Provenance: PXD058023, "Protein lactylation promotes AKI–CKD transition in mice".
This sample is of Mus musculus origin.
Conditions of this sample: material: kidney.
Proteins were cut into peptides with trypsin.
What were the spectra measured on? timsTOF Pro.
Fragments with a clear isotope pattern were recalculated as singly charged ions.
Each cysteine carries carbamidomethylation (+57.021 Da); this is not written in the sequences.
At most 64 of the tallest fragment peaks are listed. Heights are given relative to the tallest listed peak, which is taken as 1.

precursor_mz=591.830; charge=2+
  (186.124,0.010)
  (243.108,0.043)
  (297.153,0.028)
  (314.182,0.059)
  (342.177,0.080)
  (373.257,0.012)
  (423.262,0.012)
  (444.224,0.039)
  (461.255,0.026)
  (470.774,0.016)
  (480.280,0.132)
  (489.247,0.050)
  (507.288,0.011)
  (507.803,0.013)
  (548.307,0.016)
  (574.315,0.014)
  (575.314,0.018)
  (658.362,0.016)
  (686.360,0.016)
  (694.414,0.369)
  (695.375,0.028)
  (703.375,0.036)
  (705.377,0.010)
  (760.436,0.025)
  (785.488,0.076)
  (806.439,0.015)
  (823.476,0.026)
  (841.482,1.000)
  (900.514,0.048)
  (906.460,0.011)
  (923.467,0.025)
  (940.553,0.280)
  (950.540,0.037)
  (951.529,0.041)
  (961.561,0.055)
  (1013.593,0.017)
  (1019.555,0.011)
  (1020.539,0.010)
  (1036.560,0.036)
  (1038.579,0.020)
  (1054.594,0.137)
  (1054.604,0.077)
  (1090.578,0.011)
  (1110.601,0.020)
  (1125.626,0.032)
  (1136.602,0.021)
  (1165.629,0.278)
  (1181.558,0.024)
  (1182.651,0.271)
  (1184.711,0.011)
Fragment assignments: y3+ = 423.262 | y4+ = 480.280 | y5+ = 694.414 | y6+ = 841.482 | y7+ = 940.553 | y7++ = 470.774 | y8+ = 1054.594 | y9+ = 1125.626 | b3+ = 243.108 | b4+ = 342.177 | b5+ = 489.247 | b6+ = 703.375 | b8+ = 923.467 | b9+ = 1036.560 | b6-NH3+ = 686.360 | a4+ = 314.182 | prec+ = 1182.651 | int K[+86.0368]GYL = 548.307
Proposed peptide: GANVFK[+86.0368]GYLK - 90%
Modifications: hydroxyisobutyrylation on K6; Calculated monoisotopic mass: 1181.6445 Da; Share of listed intensity explained: 71%; Bond coverage: 9 of 9; Protein: Long-chain-fatty-acid--CoA ligase 1 (Acsl1, P41216); Location: 513-522